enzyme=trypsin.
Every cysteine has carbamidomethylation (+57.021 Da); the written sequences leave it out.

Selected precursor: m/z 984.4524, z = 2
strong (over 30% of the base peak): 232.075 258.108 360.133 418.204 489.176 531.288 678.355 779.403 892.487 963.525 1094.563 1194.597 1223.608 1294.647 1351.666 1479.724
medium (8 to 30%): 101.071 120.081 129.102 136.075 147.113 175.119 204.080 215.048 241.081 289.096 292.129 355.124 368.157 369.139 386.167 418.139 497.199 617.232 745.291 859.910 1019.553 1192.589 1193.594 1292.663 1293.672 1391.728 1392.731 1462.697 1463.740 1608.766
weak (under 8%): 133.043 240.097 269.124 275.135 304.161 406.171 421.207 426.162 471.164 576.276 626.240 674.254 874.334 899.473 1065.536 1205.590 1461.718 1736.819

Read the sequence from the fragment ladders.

Neutral mass 1966.890 Da (precursor m/z 984.4524, 2+).

Starting from water plus a proton (19.018), the y series reads from the C-terminus:
y1 175.119: +156.101 = R
y2 304.161: +129.042 = E
y3 418.204: +114.043 = N
y4 531.288: +113.084 = L/I
y5 678.355: +147.067 = F
y6 779.403: +101.048 = T
y7 892.487: +113.084 = L/I
y8 963.525: +71.038 = A
y9 1094.563: +131.038 = M
y10 1223.608: +129.045 = possibly E
y11 1294.647: +71.039 = A
y12 1351.666: +57.019 = G
y13 1479.724: +128.058 = Q
y14 1608.766: +129.042 = E
y15 1736.819: +128.053 = Q
Subtract the last y ion from the whole peptide (MH+): 231.08 = a gap, perhaps A + C(+57.02)

b ions in order from the N-terminus, measured from a proton (1.007):
b2 232.075: +231.068 = a gap, perhaps A + C(+57.02)
b3 360.133: +128.058 = Q
b4 489.176: +129.043 = E
b5 617.232: +128.056 = Q
b6 674.254: +57.022 = G
b7 745.291: +71.037 = A
b8 874.334: +129.043 = possibly E

What the steps support is <231.068>QEQGA<129.043>MALTFLNER; they leave the rest open. Read L as L or I.

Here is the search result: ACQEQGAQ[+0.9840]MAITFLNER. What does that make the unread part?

231.068 = AC[+57.0215] (calculated 231.068)
129.043 = Q[+0.9840] (calculated 129.043)
Whole peptide: calculated 1966.888 Da, measured 1966.890.

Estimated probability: 99%
Peak identities: 175.119 [y_1], 304.161 [y_2], 418.204 [y_3], 531.288 [y_4], 678.355 [y_5], 779.403 [y_6], 892.487 [y_7], 963.525 [y_8], 1094.563 [y_9], 1223.608 [y_10], 1294.647 [y_11], 1351.666 [y_12], 1479.724 [y_13], 1608.766 [y_14], 1736.819 [y_15], 232.075 [b_2], 360.133 [b_3], 489.176 [b_4], 617.232 [b_5], 674.254 [b_6], 745.291 [b_7], 874.334 [b_8], 1205.590 [y_10-H2O], 1461.718 [y_13-H2O], 1462.697 [y_13-NH3], 859.910 [y_15-H2O^2+], 471.164 [b_4-H2O], 204.080 [a_2], 240.097 [internal QE-H2O], 258.108 [internal QE], 289.096 [internal CQ], 368.157 [internal QEQ-H2O], 386.167 [internal QEQ], 418.139 [internal CQE], 101.071 [immonium Q], 120.081 [immonium F], 133.043 [immonium C(cam)]